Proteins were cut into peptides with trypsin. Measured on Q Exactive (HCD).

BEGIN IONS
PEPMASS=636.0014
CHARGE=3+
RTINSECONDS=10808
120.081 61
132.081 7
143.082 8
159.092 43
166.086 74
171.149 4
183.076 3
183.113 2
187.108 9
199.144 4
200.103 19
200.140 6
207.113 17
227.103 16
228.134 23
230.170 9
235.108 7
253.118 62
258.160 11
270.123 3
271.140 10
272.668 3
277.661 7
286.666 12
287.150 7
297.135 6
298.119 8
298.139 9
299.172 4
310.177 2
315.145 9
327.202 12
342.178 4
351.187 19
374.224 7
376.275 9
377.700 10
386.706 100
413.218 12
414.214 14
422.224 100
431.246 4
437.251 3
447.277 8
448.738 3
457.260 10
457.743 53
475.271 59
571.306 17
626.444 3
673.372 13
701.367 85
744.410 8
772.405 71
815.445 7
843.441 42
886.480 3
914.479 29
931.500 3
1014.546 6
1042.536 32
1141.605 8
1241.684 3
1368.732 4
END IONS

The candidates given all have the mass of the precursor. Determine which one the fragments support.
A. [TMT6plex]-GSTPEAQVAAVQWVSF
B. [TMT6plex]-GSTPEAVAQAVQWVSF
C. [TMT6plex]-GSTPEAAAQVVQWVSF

Answer: C, [TMT6plex]-GSTPEAAAQVVQWVSF.

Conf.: 0.99
Annotation: [(166.086, "y1"), (253.118, "y2"), (374.224, "b2"), (475.271, "b3"), (701.367, "b5"), (772.405, "b6"), (843.441, "b7"), (914.479, "b8"), (1042.536, "b9"), (1141.605, "b10"), (1368.732, "b12"), (235.108, "y2-H2O"), (457.260, "b3-H2O"), (447.277, "a3"), (673.372, "a5"), (744.410, "a6"), (815.445, "a7"), (886.480, "a8"), (1014.546, "a9"), (143.082, "int(AA)"), (171.149, "int(VV-CO)"), (187.108, "int(VS)"), (199.144, "int(VV)"), (200.103, "int(AQ)"), (200.140, "int(QV-CO)"), (227.103, "int(PE)"), (228.134, "int(QV)"), (271.140, "int(AAQ)"), (287.150, "int(QW-CO)"), (298.139, "int(PEA)"), (299.172, "int(AQV)"), (315.145, "int(QW)"), (327.202, "int(QVV)"), (342.178, "int(AAAQ)"), (414.214, "int(VQW)"), (120.081, "immonium F"), (159.092, "immonium W"), (230.170, "intact tag")]